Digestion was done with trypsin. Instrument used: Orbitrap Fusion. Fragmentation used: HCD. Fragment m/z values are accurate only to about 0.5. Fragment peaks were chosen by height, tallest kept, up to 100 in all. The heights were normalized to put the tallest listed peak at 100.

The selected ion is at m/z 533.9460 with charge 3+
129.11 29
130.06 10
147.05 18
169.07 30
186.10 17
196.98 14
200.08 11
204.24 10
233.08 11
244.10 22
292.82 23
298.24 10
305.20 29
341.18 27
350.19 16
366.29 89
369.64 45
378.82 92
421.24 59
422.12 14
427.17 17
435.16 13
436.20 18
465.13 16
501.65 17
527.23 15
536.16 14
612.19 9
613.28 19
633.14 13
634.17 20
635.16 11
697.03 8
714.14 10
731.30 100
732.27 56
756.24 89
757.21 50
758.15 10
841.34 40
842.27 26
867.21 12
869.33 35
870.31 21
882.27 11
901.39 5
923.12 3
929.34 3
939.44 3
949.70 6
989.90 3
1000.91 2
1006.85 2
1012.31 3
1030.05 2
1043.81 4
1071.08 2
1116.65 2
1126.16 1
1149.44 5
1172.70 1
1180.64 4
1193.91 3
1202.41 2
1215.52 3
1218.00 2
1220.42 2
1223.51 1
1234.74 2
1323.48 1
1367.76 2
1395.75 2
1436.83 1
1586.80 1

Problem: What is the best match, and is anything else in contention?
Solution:
  NRHGFSGIPVTETGK (prob. 99%)

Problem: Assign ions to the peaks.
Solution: 147.05 y1; 305.20 y3; 634.17 y6; 731.30 y7; 366.29 y7^2+; 901.39 y9; 465.13 b4; 233.08 b4^2+; 612.19 b5; 350.19 b6^2+; 756.24 b7; 378.82 b7^2+; 869.33 b8; 435.16 b8^2+; 129.11 y1-H2O; 186.10 y2-H2O; 369.64 b7-H2O^2+; 1149.44 b11-NH3; 204.24 y2 or b3^2+; 732.27 y7 isotope; 757.21 b7 isotope; 870.31 b8 isotope

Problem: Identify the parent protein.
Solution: Inosine-5'-monophosphate dehydrogenase (impdh1.L, A0A8J1MIL3), residues 231 to 245 (shared; other genes: 2).